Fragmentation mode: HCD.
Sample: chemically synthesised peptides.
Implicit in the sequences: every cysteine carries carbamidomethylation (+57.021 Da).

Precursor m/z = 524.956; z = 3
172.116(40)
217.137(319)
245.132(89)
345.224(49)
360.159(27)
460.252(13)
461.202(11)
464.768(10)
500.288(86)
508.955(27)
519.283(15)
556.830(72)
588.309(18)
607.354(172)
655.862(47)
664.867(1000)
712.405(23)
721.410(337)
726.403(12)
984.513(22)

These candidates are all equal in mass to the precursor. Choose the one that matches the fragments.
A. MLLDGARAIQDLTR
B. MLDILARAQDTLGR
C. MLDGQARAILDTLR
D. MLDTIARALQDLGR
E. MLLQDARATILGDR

D
Number of matched b and y ions: 3 for A, 6 for B, 5 for C, 12 for D and 4 for E.

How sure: secure
Annotation:
345.224	y3
460.252	y4
588.309	y5
464.768	y8(2+)
500.288	y9(2+)
556.830	y10(2+)
607.354	y11(2+)
664.867	y12(2+)
721.410	y13(2+)
245.132	b2
360.159	b3
461.202	b4
655.862	y12-H2O(2+)
712.405	y13-H2O(2+)
217.137	a2
519.283	precursor-NH3(3+)